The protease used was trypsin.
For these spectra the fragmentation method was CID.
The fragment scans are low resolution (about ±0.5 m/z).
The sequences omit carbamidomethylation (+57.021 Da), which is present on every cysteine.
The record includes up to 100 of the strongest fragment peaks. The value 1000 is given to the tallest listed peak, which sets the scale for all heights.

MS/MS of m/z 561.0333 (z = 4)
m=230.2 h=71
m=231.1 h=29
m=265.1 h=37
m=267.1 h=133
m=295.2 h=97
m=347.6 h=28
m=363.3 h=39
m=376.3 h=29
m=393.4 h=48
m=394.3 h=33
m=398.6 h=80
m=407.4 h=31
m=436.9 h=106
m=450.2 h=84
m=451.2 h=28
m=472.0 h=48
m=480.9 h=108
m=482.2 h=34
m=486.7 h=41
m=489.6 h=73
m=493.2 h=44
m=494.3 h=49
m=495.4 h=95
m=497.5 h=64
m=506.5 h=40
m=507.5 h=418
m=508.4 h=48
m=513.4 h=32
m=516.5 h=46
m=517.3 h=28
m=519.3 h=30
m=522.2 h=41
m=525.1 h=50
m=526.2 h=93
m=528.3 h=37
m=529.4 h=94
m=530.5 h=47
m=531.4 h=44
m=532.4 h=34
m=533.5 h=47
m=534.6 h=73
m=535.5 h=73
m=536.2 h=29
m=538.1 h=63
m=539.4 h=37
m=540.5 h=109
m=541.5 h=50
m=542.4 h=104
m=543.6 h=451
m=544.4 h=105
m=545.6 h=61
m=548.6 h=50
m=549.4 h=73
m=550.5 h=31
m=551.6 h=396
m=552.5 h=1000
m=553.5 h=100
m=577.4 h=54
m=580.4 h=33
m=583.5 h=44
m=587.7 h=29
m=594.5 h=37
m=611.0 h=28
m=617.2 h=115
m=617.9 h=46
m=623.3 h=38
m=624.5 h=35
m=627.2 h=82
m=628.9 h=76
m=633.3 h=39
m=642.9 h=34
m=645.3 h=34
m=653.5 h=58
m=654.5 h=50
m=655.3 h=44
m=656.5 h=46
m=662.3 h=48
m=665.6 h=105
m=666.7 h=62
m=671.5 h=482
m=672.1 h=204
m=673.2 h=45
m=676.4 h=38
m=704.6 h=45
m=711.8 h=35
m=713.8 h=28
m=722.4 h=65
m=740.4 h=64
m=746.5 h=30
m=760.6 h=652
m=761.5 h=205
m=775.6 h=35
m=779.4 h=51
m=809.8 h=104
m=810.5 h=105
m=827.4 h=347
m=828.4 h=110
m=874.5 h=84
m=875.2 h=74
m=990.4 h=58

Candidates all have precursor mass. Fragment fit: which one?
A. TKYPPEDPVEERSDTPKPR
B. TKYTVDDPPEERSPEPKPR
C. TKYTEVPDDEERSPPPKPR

C; TKYTEVPDDEERSPPPKPR.

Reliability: 99%
Matched peaks: [(594.5, "y5"), (398.6, "y10(3+)"), (436.9, "y11(3+)"), (760.6, "y13(2+)"), (507.5, "y13(3+)"), (809.8, "y14(2+)"), (540.5, "y14(3+)"), (874.5, "y15(2+)"), (617.2, "y16(3+)"), (671.5, "y17(3+)"), (230.2, "b2"), (494.3, "b4"), (623.3, "b5"), (722.4, "b6")]